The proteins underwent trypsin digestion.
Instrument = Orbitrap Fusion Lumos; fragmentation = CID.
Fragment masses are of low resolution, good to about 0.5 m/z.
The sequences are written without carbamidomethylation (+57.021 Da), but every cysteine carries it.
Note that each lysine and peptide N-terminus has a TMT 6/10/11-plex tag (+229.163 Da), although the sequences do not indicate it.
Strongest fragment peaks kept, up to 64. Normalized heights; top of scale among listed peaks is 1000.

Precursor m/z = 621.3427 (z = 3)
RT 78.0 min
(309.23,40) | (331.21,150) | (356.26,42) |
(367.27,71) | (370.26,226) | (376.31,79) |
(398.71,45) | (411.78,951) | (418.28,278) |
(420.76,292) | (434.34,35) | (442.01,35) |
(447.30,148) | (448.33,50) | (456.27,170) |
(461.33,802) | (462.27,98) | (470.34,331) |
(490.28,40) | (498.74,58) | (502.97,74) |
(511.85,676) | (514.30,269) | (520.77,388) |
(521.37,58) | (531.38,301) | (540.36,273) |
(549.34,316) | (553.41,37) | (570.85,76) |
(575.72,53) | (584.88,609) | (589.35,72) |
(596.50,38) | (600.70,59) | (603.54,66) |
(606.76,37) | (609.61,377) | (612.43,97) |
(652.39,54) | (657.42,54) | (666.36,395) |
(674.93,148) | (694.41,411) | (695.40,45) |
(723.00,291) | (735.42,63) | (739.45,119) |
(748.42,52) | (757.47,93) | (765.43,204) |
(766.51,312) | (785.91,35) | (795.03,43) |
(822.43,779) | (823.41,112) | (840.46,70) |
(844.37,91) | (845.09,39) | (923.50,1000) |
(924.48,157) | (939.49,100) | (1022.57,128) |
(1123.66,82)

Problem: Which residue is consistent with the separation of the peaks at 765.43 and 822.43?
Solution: The interval measures 57.00 and matches glycine (G), residue mass 57.02.

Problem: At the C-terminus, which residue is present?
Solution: R (arginine).

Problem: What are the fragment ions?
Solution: 331.21 y3 +GVR, 418.28 y4 +S, 531.38 y5 +L, 694.41 y6 +Y, 765.43 y7 +A, 822.43 y8 +G, 411.78 y8^2+, 923.50 y9 +T, 1022.57 y10 +V, 511.85 y10^2+, 1123.66 y11 +T, 674.93 y13^2+ +PQ, 367.27 b1 +H, 514.30 b2 +F, 739.45 b4 +PQ, 370.26 b4^2+, 840.46 b5 +T, 420.76 b5^2+, 939.49 b6 +V, 470.34 b6^2+, 520.77 b7^2+ +T, 549.34 b8^2+ +G, 584.88 b9^2+ +A, 666.36 b10^2+ +Y, 723.00 b11^2+ +L, 766.51 b12^2+ +S, 795.03 b13^2+ +G, 844.37 b14^2+ +V, 540.36 b8-H2O^2+, 657.42 b10-H2O^2+, 757.47 b12-H2O^2+, 785.91 b13-H2O^2+, 695.40 y6 isotope, 924.48 y9 isotope

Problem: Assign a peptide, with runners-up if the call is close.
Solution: HFPQTVTGAYLSGVR 99%

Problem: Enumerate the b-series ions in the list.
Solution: b1, b2, b4, b5, b6, b7, b8, b9, b10, b11, b12, b13 and b14.

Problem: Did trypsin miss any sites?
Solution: Count: 0.

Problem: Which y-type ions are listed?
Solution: y3, y4, y5, y6, y7, y8, y9, y10, y11 and y13.